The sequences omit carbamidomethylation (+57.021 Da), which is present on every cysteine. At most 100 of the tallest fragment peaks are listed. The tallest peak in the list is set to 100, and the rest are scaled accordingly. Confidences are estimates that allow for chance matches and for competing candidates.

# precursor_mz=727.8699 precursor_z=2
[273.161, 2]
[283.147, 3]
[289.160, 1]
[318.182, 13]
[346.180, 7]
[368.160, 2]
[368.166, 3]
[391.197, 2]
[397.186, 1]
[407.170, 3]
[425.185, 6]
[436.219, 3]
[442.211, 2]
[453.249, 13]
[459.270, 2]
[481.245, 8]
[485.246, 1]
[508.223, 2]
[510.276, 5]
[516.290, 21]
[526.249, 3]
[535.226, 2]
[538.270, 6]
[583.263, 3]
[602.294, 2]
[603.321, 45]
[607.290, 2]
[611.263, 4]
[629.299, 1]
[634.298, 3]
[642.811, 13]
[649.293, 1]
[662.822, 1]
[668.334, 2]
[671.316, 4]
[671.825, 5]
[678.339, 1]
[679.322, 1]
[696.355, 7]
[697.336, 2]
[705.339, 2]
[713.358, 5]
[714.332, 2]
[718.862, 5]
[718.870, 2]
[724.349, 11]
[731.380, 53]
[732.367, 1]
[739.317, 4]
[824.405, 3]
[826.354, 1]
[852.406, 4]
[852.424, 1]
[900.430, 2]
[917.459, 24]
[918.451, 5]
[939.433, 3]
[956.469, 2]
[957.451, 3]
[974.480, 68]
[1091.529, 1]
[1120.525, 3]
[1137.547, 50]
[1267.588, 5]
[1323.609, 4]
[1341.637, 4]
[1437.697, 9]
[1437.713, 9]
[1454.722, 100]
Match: IGFYGWQSGLGNR
How sure: 99%
Molecular formula: C67H95N19O18
Error: +10.3 ppm
Intensity explained: 84%
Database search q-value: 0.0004
Observed mass: 1453.725 Da
Cleavage: one end was not made by the enzyme
Fragment matches: {"289.160": "y2", "318.182": "b3", "346.180": "y3", "368.160": "int(GFY)", "407.170": "int(YGW)", "425.185": "int(GFYG)", "453.249": "a4", "459.270": "y4", "481.245": "b4", "510.276": "a5", "516.290": "y5", "538.270": "b5", "603.321": "y6", "634.298": "y11-NH3++", "642.811": "y11++", "671.316": "y12++", "696.355": "a6", "718.862": "prec-H2O++", "724.349": "b6", "731.380": "y7", "824.405": "a7", "852.406": "b7", "900.430": "y8-NH3", "917.459": "y8", "939.433": "b8", "956.469": "y9-H2O", "957.451": "y9-NH3", "974.480": "y9", "1091.529": "b10-H2O", "1120.525": "y10-NH3", "1137.547": "y10", "1267.588": "y11-NH3", "1341.637": "y12", "1454.722": "prec"}

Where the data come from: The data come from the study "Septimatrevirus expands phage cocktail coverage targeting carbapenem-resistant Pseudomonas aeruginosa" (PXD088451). Digestion enzyme: trypsin. The peptides were measured on timsTOF HT.